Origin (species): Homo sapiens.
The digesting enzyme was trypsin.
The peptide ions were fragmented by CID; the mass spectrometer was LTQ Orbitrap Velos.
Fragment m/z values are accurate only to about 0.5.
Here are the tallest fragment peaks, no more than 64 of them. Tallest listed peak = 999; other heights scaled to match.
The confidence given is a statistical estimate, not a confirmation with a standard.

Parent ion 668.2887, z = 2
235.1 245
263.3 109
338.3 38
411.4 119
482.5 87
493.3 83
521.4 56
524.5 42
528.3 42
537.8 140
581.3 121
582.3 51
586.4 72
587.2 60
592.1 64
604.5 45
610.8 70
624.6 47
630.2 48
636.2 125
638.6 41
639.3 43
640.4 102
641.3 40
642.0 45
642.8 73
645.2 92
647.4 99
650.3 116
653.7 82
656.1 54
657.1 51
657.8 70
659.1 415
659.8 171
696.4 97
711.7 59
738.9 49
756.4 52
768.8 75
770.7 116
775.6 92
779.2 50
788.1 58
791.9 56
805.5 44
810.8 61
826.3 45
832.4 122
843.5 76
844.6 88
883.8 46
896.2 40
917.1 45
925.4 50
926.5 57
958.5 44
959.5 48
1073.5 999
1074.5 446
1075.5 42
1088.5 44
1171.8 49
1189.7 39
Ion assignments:
* 411.4 = y(3)+ +YTK
* 524.5 = y(4)+ +L
* 581.3 = y(5)+ +G
* 696.4 = y(6)+ +D
* 843.5 = y(7)+ +M[Oxidation]
* 958.5 = y(8)+ +D
* 1073.5 = y(9)+ +D
* 263.3 = b(2)+ +YV
* 493.3 = b(4)+ +DD
* 640.4 = b(5)+ +M[Oxidation]
* 925.4 = b(8)+ +DGL
* 1088.5 = b(9)+ +Y
* 1189.7 = b(10)+ +T
* 235.1 = a(2)+
* 659.1 = parent-H2O++
* 582.3 = y(5)+ iso1
* 641.3 = b(5)+ iso1
* 1074.5 = y(9)+ iso1
Best hit: YVDDM[Oxidation]DGLYTK (confidence 99%)
Modifications: oxidation on M5 | Share of listed intensity explained: 50% | Backbone bonds with an ion: 9 of 10 | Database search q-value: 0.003 | Organism: Homo sapiens | Specificity: one end was not made by the enzyme